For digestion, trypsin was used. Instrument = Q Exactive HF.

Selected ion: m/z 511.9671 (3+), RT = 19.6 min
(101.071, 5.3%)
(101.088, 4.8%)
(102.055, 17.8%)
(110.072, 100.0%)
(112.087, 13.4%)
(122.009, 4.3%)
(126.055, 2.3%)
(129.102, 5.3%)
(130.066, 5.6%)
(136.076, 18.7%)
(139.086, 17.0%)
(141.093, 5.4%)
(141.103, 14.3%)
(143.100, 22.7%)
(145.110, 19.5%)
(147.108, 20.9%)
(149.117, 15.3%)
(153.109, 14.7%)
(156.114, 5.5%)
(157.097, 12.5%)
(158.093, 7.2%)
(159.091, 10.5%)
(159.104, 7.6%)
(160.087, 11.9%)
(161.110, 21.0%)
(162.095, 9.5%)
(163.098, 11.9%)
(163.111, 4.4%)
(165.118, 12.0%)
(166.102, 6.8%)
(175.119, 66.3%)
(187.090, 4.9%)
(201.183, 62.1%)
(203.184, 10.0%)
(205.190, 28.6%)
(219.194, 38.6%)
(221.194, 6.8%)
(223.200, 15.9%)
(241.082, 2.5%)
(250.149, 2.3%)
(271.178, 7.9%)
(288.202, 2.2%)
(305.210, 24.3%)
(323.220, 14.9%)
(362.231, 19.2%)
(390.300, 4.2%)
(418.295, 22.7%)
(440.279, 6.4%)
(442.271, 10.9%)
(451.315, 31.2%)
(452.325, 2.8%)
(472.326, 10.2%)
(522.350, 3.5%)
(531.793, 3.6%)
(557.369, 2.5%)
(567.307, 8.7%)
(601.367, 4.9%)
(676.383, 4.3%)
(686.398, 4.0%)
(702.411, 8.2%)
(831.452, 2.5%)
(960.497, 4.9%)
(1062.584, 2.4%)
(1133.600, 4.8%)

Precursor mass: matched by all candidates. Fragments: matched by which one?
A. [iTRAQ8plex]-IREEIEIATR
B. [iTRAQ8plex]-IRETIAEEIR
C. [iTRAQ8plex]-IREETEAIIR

Option: C; peptide: [iTRAQ8plex]-IREETEAIIR.

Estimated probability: 99%
Matched peaks: 175.119 y1, 288.202 y2, 472.326 y4, 601.367 y5, 702.411 y6, 831.452 y7, 960.497 y8, 418.295 b1, 1062.584 b6, 531.793 b6++, 1133.600 b7, 567.307 b7++, 158.093 y1-NH3, 271.178 y2-NH3, 557.369 b2-NH3, 390.300 a1, 102.055 imm(E), 112.087 imm(R-NH3), 305.210 whole tag